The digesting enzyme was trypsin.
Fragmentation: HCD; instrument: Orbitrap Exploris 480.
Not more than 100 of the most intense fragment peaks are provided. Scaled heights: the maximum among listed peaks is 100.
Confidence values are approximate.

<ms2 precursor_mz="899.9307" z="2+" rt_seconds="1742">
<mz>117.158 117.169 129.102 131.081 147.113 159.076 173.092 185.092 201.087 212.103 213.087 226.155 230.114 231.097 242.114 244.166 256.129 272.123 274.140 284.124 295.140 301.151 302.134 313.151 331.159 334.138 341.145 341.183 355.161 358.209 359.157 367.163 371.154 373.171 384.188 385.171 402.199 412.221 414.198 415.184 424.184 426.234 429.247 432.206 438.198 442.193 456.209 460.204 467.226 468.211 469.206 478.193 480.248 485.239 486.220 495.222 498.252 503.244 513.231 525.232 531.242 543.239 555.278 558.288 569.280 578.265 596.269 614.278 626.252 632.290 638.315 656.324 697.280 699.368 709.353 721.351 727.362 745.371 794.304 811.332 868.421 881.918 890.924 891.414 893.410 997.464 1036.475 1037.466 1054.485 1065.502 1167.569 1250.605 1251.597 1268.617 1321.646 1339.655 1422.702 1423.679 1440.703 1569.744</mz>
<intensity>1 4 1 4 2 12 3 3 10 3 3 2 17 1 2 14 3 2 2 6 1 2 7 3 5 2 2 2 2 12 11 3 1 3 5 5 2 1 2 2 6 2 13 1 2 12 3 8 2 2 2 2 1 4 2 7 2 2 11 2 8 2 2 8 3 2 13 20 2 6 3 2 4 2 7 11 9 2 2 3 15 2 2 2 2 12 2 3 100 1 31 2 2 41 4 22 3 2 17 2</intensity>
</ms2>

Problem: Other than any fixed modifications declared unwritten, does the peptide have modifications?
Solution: None to report.

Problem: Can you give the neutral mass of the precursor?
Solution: 1797.847 Da. Working: subtract the proton mass 1.00728 from the m/z, then multiply by 2.

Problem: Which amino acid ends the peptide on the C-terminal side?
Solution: K, that is, lysine.

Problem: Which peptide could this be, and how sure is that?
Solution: SAAETATIGEFYEANPK, probability 99%

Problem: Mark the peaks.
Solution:
129.102 y1-18
131.081 a2
147.113 y1
159.076 b2
173.092 TA internal
201.087 AE internal
212.103 b3-18
213.087 ET-18 internal
226.155 y2-18
230.114 b3
231.097 ET internal
244.166 y2
256.129 TAT-18 internal
272.123 AAE internal
274.140 TAT internal
284.124 AET-18 internal
302.134 AET internal
331.159 a4
334.138 GEF internal
341.145 b4-18
341.183 y3-17
358.209 y3
359.157 b4
373.171 AAET internal
412.221 y4-17
429.247 y4
432.206 a5
442.193 b5-18
460.204 b5
478.193 YEAN internal
503.244 a6
513.231 b6-18
531.242 b6
558.288 y5
614.278 b7-18
632.290 b7
721.351 y6
727.362 b8-18
745.371 b8
868.421 y7
890.924 precursor-18^2
891.414 precursor-17^2
997.464 y8
1036.475 y9-18
1037.466 y9-17
1054.485 y9
1167.569 y10
1250.605 y11-18
1251.597 y11-17
1268.617 y11
1321.646 y12-18
1339.655 y12
1422.702 y13-18
1423.679 y13-17
1440.703 y13
1569.744 y14

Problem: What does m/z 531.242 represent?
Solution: m/z 531.242 is identified as b6, representing the first 6 residues (SAAETA), charge 1+.